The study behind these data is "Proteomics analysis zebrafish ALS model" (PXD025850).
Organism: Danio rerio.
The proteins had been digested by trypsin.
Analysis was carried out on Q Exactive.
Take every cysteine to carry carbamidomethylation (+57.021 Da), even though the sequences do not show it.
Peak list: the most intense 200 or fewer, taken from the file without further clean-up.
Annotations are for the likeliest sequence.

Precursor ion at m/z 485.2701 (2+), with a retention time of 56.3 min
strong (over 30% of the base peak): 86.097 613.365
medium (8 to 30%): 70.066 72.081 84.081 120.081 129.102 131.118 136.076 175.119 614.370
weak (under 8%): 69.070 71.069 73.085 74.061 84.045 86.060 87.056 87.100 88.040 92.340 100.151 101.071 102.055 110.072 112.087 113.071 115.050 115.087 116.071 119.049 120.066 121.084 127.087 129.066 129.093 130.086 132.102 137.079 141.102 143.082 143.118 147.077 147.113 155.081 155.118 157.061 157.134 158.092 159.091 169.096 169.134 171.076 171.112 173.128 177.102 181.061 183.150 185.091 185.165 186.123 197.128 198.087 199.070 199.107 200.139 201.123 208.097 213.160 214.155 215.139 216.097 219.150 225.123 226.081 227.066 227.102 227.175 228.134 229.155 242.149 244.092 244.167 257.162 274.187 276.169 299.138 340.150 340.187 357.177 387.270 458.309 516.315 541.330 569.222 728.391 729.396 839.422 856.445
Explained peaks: 175.119 y1 +R; 274.187 y2 +V; 387.270 y3 +L; 516.315 y4 +E; 613.365 y5 +P; 728.391 y6 +D; 856.445 y7 +Q; 242.149 b2 +IQ; 357.177 b3 +D; 158.092 y1-NH3; 257.162 y2-NH3; 839.422 y7-NH3; 225.123 b2-NH3; 340.150 b3-NH3; 214.155 a2; 185.165 internal LV-CO; 199.107 internal PE-CO; 213.160 internal LV; 216.097 internal QD-CO; 227.102 internal PE; 244.092 internal QD; 340.187 internal PEL; 70.066 imm P; 72.081 imm V; 84.045 imm E-H2O; 86.097 imm L/I; 88.040 imm D; 101.071 imm Q; 102.055 imm E; 112.087 imm R-NH3; 71.069 imm P M+1; 73.085 imm V M+1; 87.100 imm L/I M+1; 614.370 y5 M+1; 729.396 y6 M+1
Best match: IQDPELVR
Est. probability: 99%
Modifications: none | Molecular formula: C42H72N12O14 | Calculated monoisotopic mass: 968.5291 Da | Matched intensity: 64% | Neutral mass: 968.526 Da